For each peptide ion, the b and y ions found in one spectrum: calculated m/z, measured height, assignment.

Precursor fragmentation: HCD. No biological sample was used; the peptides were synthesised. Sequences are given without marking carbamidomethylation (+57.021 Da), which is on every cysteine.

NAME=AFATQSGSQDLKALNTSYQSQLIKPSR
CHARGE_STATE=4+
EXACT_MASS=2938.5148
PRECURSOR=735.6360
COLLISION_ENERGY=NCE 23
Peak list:
• 175.119,7% <y1>
• 219.113,96% <b2>
• 290.150,44% <b3>
• 359.204,13% <y3>
• 391.198,25% <b4>
• 464.782,3% <y8^2>
• 487.299,8% <y4>
• 519.256,12% <b5>
• 600.383,5% <y5>
• 606.288,8% <b6>
• 610.343,6% <y10^2>
• 649.706,10% <y17^3>
• 653.325,7% <b13^2>
• 688.048,4% <y18^3>
• 704.383,8% <y12^2>
• 709.867,5% <b14^2>
• 759.745,13% <y20^3>
• 761.405,20% <y13^2>
• 778.752,55% <y21^3>
• 807.763,96% <y22^3>
• 817.947,7% <y14^2>
• 850.449,62% <y23^3>
• 853.465,9% <y15^2>
• 884.131,74% <y24^3>
• 907.810,100% <y25^3>
• 922.475,9% <b26^3>

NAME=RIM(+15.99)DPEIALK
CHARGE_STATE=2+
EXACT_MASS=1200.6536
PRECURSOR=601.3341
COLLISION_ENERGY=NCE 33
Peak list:
• 147.113,58% <y1>
• 260.197,42% <y2>
• 270.192,1% <b2>
• 315.157,3% <b5^2>
• 331.234,27% <y3>
• 379.679,10% <b6^2>
• 417.228,5% <b3>
• 436.221,6% <b7^2>
• 444.318,16% <y4>
• 471.739,7% <b8^2>
• 528.281,1% <b9^2>
• 532.255,73% <b4>
• 573.361,1% <y5>
• 629.308,5% <b5>
• 670.413,38% <y6>
• 758.350,100% <b6>
• 785.440,1% <y7>
• 871.434,35% <b7>
• 932.476,1% <y8>
• 942.471,65% <b8>
• 1045.560,2% <y9>
• 1055.555,19% <b9>

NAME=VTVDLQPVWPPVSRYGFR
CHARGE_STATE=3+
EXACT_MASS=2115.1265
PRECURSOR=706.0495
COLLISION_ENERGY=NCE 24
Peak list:
• 175.119,1% <y1>
• 201.123,11% <b2>
• 300.192,1% <b3>
• 393.206,1% <y6^2>
• 415.219,6% <b4>
• 491.267,1% <y8^2>
• 528.303,4% <b5>
• 539.793,12% <y9^2>
• 632.833,5% <y10^2>
• 656.361,8% <b6>
• 682.367,2% <y11^2>
• 698.373,1% <y5>
• 730.893,100% <y12^2>
• 753.414,1% <b7>
• 794.923,24% <y13^2>
• 851.465,11% <y14^2>
• 852.483,4% <b8>
• 908.978,21% <y15^2>
• 958.513,22% <y16^2>
• 1009.036,5% <y17^2>
• 1038.562,1% <b9>
• 1078.579,1% <y9>

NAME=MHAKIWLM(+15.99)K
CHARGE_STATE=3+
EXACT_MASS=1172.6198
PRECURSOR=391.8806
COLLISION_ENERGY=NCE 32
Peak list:
• 147.113,36% <y1>
• 234.623,1% <b4^2>
• 269.107,100% <b2>
• 291.165,1% <b5^2>
• 294.148,55% <y2>
• 297.159,1% <y4^2>
• 340.144,31% <b3>
• 353.701,2% <y5^2>
• 384.205,4% <b6^2>
• 407.232,41% <y3>
• 417.749,9% <y6^2>
• 440.747,3% <b7^2>
• 453.267,5% <y7^2>
• 468.239,11% <b4>
• 521.797,14% <y8^2>
• 581.323,8% <b5>
• 593.312,29% <y4>
• 706.396,16% <y5>
• 767.402,1% <b6>
• 834.491,6% <y6>
• 905.528,4% <y7>

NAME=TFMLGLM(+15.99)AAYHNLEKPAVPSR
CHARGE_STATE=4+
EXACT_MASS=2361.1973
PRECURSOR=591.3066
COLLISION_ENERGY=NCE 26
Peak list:
• 175.119,1% <y1>
• 249.123,65% <b2>
• 313.685,13% <y6^2>
• 359.204,8% <y3>
• 377.732,5% <y7^2>
• 380.164,23% <b3>
• 493.248,2% <b4>
• 518.279,2% <y14^3>
• 555.817,2% <y10^2>
• 567.291,14% <y15^3>
• 604.986,10% <y16^3>
• 623.993,73% <y17^3>
• 626.362,29% <y6>
• 661.688,70% <y18^3>
• 705.368,100% <y19^3>
• 705.878,13% <y12^2>
• 741.397,10% <y13^2>
• 754.391,8% <y20^3>
• 776.915,17% <y14^2>
• 850.433,21% <y15^2>
• 883.500,2% <y8>
• 935.486,18% <y17^2>
• 992.028,2% <y18^2>

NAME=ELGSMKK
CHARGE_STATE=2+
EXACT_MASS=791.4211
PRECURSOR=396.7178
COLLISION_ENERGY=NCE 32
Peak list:
• 147.113,37% <y1>
• 243.134,4% <b2>
• 247.144,10% <y4^2>
• 275.208,30% <y2>
• 275.655,24% <y5^2>
• 300.155,1% <b3>
• 332.197,7% <y6^2>
• 406.248,19% <y3>
• 493.280,17% <y4>
• 550.302,100% <y5>
• 646.323,10% <b6>
• 663.386,10% <y6>

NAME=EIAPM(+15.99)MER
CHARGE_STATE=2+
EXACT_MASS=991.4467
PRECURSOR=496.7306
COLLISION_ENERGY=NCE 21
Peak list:
• 175.119,2% <y1>
• 243.134,12% <b2>
• 291.622,1% <y4^2>
• 304.162,3% <y2>
• 314.171,6% <b3>
• 340.149,100% <y5^2>
• 375.667,34% <y6^2>
• 432.209,1% <y7^2>
• 435.202,5% <y3>
• 582.237,2% <y4>
• 679.290,41% <y5>
• 750.327,24% <y6>
• 818.342,1% <b7>
• 863.411,1% <y7>

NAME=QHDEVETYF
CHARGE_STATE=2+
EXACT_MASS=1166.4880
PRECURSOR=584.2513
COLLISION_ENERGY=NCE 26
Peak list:
• 166.086,95% <y1>
• 266.125,5% <b2>
• 329.150,57% <y2>
• 369.656,3% <b6^2>
• 381.152,2% <b3>
• 420.180,14% <b7^2>
• 430.197,7% <y3>
• 501.712,4% <b8^2>
• 559.240,2% <y4>
• 609.263,18% <b5>
• 738.305,35% <b6>
• 839.353,100% <b7>
• 1002.416,57% <b8>

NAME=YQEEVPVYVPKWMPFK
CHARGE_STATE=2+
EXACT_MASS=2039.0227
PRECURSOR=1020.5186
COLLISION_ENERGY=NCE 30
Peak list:
• 292.129,48% <b2>
• 391.234,16% <y3>
• 421.172,19% <b3>
• 550.214,41% <b4>
• 649.283,16% <b5>
• 696.381,14% <y11^2>
• 708.354,2% <y5>
• 745.915,2% <y12^2>
• 933.502,47% <y7>
• 1032.570,8% <y8>
• 1195.633,9% <y9>
• 1294.702,3% <y10>
• 1391.754,100% <y11>
• 1490.823,7% <y12>

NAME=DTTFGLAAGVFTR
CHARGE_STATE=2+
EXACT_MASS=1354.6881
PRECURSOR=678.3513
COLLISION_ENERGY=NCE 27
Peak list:
• 175.119,4% <y1>
• 217.082,9% <b2>
• 276.167,6% <y2>
• 318.130,11% <b3>
• 417.745,1% <y8^2>
• 423.235,21% <y3>
• 446.256,1% <y9^2>
• 465.198,3% <b4>
• 519.790,6% <y10^2>
• 522.219,13% <b5>
• 522.303,8% <y4>
• 570.314,5% <y11^2>
• 579.325,61% <y5>
• 620.838,1% <y12^2>
• 635.304,11% <b6>
• 650.362,71% <y6>
• 706.341,8% <b7>
• 721.399,100% <y7>
• 777.378,4% <b8>
• 834.483,25% <y8>
• 891.505,90% <y9>
• 933.468,1% <b10>
• 1038.573,28% <y10>
• 1139.621,7% <y11>

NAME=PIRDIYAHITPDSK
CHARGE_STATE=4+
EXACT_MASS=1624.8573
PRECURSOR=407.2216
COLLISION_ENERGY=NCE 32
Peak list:
• 147.113,45% <y1>
• 211.144,9% <b2>
• 223.616,6% <y4^2>
• 234.145,100% <y2>
• 241.640,26% <b4^2>
• 298.182,7% <b5^2>
• 322.843,14% <b8^3>
• 349.172,13% <y3>
• 379.713,8% <b6^2>
• 394.221,28% <b10^3>
• 399.211,5% <y7^2>
• 415.232,9% <b7^2>
• 446.225,60% <y4>
• 482.272,9% <b4>
• 483.761,79% <b8^2>
• 510.275,15% <y13^3>
• 516.261,5% <y9^2>
• 540.303,15% <b9^2>
• 547.272,32% <y5>
• 590.827,26% <b10^2>
• 595.356,12% <b5>
• 639.354,4% <b11^2>
• 660.356,9% <y6>
• 758.420,16% <b6>
• 797.415,4% <y7>
• 829.457,77% <b7>
• 966.516,6% <b8>

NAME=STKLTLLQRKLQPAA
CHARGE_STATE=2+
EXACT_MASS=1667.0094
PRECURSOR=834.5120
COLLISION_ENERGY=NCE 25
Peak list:
• 161.092,3% <y2>
• 258.145,33% <y3>
• 317.182,3% <b3>
• 386.203,9% <y4>
• 430.266,6% <b4>
• 499.287,1% <y5>
• 531.314,4% <b5>
• 585.372,1% <b10^2>
• 619.883,1% <y11^2>
• 627.382,3% <y6>
• 641.914,3% <b11^2>
• 644.398,5% <b6>
• 676.425,4% <y12^2>
• 705.943,100% <b12^2>
• 740.472,7% <y13^2>
• 754.470,6% <b13^2>
• 757.482,4% <b7>
• 783.484,4% <y7>
• 789.988,21% <b14^2>
• 790.996,1% <y14^2>
• 885.540,2% <b8>
• 911.542,7% <y8>
• 1024.626,9% <y9>
• 1041.641,2% <b9>
• 1137.710,5% <y10>
• 1169.736,4% <b10>
• 1238.758,10% <y11>
• 1282.821,13% <b11>
• 1351.842,4% <y12>
• 1410.879,20% <b12>